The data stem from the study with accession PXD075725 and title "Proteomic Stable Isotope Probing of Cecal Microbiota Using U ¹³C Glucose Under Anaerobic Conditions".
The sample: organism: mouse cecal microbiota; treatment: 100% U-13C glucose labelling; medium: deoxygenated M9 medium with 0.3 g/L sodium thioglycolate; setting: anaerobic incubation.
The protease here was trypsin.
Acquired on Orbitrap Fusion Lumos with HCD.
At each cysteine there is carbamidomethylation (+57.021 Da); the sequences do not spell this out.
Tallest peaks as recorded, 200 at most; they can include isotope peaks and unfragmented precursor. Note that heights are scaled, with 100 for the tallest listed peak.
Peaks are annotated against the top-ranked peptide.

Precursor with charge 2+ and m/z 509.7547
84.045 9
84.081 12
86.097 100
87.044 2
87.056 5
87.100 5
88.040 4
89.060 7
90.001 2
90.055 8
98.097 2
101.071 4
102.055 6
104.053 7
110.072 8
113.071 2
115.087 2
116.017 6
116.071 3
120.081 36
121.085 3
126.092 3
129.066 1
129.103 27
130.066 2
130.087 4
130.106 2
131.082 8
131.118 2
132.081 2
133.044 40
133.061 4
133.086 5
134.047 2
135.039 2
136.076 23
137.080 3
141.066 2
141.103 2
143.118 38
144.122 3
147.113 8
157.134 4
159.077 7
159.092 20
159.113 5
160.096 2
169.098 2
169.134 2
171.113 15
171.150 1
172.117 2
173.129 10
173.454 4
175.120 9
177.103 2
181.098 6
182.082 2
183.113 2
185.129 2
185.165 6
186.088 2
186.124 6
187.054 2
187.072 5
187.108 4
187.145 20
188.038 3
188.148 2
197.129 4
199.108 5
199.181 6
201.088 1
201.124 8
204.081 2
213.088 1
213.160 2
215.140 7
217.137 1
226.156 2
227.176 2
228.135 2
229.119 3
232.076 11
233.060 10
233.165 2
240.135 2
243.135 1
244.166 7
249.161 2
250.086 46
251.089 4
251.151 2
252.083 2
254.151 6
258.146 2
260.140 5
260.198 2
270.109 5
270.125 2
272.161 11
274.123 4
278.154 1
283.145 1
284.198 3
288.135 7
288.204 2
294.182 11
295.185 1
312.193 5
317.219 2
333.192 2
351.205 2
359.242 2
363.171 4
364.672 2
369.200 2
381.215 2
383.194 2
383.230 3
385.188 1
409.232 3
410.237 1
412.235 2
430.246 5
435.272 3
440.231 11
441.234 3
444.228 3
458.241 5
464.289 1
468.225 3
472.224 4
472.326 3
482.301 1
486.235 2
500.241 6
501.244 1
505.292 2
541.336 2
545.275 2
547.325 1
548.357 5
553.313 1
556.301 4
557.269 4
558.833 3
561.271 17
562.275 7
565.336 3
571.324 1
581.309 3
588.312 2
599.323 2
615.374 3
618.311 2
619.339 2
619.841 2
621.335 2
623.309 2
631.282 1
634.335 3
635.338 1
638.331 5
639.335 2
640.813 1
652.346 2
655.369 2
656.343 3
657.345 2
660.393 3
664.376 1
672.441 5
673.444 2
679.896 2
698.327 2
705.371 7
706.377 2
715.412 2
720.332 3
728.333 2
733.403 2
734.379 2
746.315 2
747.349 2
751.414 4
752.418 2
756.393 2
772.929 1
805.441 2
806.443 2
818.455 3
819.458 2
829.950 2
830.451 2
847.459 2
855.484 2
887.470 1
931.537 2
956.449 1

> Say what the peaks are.
90.055 y_1 +A, 250.086 y_2 +C, 363.171 y_3 +I, 561.271 y_5 +PT, 747.349 y_6 +W, 171.113 b_2 +AV, 272.161 b_3 +T, 458.241 b_4 +W, 656.343 b_6 +PT, 232.076 y_2-H2O, 254.151 b_3-H2O, 440.231 b_4-H2O, 638.331 b_6-H2O, 751.414 b_7-H2O, 143.118 a_2, 244.166 a_3, 430.246 a_4, 294.182 internal PTI-H2O, 312.193 internal PTI, 385.188 internal TWP, 472.224 internal PTIC, 486.235 internal TWPT, 86.097 imm L/I, 133.044 imm C(cam), 159.092 imm W, 87.100 imm L/I+i, 134.047 imm C(cam)+i, 144.122 a_2+i, 160.096 imm W+i, 172.117 b_2+i, 251.089 y_2+i, 295.185 internal PTI-H2O+i, 441.234 b_4-H2O+i, 562.275 y_5+i, 639.335 b_6-H2O+i, 657.345 b_6+i, 752.418 b_7-H2O+i

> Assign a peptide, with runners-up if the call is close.
AVTWPTICA
Reliability: 99%

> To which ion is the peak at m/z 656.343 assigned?
The annotation at m/z 656.343 is b_6, which stands for the first 6 residues (AVTWPT), charge 1+.

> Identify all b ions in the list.
b2, b3, b4 and b6.

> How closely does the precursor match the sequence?
Using the theoretical m/z of 509.7550, one obtains an error of -0.5 ppm.